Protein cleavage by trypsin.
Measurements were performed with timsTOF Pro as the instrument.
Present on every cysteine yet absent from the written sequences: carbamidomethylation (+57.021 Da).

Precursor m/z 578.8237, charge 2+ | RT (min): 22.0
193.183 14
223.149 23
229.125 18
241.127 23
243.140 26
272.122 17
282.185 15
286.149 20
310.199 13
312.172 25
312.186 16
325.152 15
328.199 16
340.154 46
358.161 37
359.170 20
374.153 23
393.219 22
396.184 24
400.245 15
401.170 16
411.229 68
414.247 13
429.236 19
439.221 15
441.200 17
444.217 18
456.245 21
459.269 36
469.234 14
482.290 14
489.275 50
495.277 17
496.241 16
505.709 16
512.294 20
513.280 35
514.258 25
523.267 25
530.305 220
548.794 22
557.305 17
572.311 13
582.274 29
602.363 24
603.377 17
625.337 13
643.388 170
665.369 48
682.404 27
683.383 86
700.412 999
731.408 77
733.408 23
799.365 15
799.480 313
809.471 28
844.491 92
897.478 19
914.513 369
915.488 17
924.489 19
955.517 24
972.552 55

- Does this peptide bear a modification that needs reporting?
  No reportable modification.

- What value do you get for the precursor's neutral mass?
  The expression (m/z − 1.00728) × 2 evaluates to 1155.633 Da.

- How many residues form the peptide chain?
  11 residues in total.

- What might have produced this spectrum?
  ELDVGLANGIR
Reliability: firm, 99%
Not ruled out: -

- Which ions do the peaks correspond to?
  328.199 is y3-NH3 | 340.154 is b3-H2O | 358.161 is b3 | 400.245 is y8²⁺ | 439.221 is b4-H2O | 459.269 is y4 | 496.241 is b5-H2O | 513.280 is y5-NH3 | 514.258 is b5 | 530.305 is y5 | 643.388 is y6 | 683.383 is y7-NH3 | 700.412 is y7 | 799.480 is y8 | 897.478 is y9-NH3 | 914.513 is y9